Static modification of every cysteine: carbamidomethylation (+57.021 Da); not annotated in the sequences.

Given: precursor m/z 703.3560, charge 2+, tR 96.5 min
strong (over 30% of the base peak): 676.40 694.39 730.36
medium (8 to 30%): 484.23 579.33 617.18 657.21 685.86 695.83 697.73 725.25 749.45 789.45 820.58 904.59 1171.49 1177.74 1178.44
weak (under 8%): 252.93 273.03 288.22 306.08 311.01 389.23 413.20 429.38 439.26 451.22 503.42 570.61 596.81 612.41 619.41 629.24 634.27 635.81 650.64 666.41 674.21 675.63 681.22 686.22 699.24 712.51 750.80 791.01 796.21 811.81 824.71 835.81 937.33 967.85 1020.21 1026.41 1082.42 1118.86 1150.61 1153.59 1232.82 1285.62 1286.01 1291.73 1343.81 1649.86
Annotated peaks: 451.22 [y3], 579.33 [y4], 676.40 [y5], 789.45 [y6], 904.59 [y7], 1177.74 [y10], 617.18 [b6], 730.36 [b7], 484.23 [b5-H2O], 694.39 [p-H2O++]
Hits:
  LDSGEDLPQYLR (near certain, 99%)
Chemical formula: C61H96N16O22
Monoisotopic mass: 1404.6885 Da
Precursor error: +6.4 ppm
Bonds covered: 6 of 11
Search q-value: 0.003
From protein: Fumarate hydratase class I (fumA, A0A975BU05)
Species: Desulfonema magnum
Precursor neutral mass: 1404.697 Da
Order not fixed by the main ion series: L1-D2, S3-E5, Y10-R12

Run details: Species sampled: Desulfonema magnum str. Montpellier. Sample details: material: cells; medium: butyrate; extract: whole-cell lysate, in-solution tryptic digest (shotgun). Proteolysis: trypsin. The measurements were made on Bruker Daltonics amaZon series. Expect fragment mass errors of up to 0.5 m/z.